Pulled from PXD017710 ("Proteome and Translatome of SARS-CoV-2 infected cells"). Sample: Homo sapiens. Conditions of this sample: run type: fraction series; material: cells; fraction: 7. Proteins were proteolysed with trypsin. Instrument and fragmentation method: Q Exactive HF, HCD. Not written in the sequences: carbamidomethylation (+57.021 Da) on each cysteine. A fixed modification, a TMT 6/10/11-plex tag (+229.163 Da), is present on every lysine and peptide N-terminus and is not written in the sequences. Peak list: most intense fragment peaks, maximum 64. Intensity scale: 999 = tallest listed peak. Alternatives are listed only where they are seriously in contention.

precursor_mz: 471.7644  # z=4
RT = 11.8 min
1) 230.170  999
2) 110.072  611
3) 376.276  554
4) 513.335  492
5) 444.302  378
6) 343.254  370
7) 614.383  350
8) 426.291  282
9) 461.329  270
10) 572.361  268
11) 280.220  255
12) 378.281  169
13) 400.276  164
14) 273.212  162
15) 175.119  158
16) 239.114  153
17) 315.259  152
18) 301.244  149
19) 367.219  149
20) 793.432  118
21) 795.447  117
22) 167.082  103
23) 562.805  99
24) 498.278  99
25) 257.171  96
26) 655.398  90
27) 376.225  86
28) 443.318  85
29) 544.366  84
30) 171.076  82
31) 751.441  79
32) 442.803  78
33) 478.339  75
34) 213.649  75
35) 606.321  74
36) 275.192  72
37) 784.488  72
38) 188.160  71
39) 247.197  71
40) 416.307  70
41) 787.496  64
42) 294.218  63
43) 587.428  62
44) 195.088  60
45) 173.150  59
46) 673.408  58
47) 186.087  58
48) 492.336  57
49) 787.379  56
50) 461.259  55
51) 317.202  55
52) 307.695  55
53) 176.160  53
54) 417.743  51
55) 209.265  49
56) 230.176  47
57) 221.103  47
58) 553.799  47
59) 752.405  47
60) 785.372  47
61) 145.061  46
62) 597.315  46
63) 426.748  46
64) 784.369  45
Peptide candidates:
1. LTQTSGQSTHTHK (confidence 99%)
Mods: only the fixed ones
Monoisotopic mass: 1883.0267 Da
Bond coverage: 10 of 12
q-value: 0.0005
Source protein: Proliferation marker protein Ki-67 (MKI67, P46013)
Location: 2622-2634
Organism: Homo sapiens
Neutral mass: 1883.028 Da
Peaks accounted for:
- 376.276: y1+ +K
- 513.335: y2+ +H
- 257.171: y2++
- 614.383: y3+ +T
- 307.695: y3++
- 751.441: y4+ +H
- 376.225: y4++
- 426.748: y5++ +T
- 562.805: y8++ +GQS
- 606.321: y9++ +S
- 343.254: b1+ +L
- 444.302: b2+ +T
- 572.361: b3+ +Q
- 673.408: b4+ +T
- 367.219: y4-H2O++
- 417.743: y5-H2O++
- 461.259: y6-H2O++
- 553.799: y8-H2O++
- 597.315: y9-H2O++
- 426.291: b2-H2O+
- 655.398: b4-H2O+
- 315.259: a1+
- 416.307: a2+
- 544.366: a3+
- 145.061: internal SG
- 186.087: internal GQ
- 221.103: internal TH-H2O
- 239.114: internal TH
- 110.072: imm. H
- 230.170: whole tag